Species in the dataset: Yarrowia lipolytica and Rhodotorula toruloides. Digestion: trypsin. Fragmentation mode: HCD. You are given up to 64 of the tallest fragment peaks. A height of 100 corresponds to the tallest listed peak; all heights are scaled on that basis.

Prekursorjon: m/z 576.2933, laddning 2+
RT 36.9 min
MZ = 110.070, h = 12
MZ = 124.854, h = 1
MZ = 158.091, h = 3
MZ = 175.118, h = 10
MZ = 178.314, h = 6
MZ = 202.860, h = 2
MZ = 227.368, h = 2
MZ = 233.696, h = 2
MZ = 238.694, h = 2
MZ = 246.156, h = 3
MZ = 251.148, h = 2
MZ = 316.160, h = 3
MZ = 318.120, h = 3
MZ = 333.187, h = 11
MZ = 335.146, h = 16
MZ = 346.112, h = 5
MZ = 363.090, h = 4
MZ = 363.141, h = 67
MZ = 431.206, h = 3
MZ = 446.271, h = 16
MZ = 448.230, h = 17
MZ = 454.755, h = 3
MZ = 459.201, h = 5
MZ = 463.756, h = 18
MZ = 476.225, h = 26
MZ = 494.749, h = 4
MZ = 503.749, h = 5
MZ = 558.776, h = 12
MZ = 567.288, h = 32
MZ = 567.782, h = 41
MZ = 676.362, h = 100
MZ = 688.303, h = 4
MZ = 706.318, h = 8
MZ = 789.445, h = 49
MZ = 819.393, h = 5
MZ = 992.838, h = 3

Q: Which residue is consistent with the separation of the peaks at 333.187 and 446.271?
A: Observed difference: 113.084. Matching residue: leucine or isoleucine (L/I). Residue mass: 113.084.

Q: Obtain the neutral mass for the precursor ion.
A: The expression (m/z − 1.00728) × 2 evaluates to 1150.572 Da.

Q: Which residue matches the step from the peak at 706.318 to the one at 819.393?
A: The two peaks differ by 113.075; this matches leucine or isoleucine (L/I), residue mass 113.084.

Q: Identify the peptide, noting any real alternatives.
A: (-17.03)-QNHLTELSAR - 0.99

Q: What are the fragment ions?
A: {"y6": 676.36, "b3": 363.14, "y7": 789.45, "precursor-NH3^2": 567.78, "precursor-H2O^2": 567.29, "b4": 476.23, "y8^2": 463.76, "a4": 448.23, "y4": 446.27, "a3": 335.15, "imm H": 110.07, "y3": 333.19, "y1": 175.12, "b6": 706.32, "b3-NH3": 346.11, "b7": 819.39, "b4-NH3": 459.20, "b6-H2O": 688.30, "y2": 246.16, "y8-H2O^2": 454.76, "y3-NH3": 316.16, "y1-NH3": 158.09, "internal HL": 251.15}

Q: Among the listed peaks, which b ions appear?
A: b3, b4, b6 and b7.

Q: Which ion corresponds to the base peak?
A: The ion at m/z 676.362 is y6, corresponding to the last 6 residues (TELSAR), charge 1+.

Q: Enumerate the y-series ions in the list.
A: y1, y2, y3, y4, y6, y7 and y8.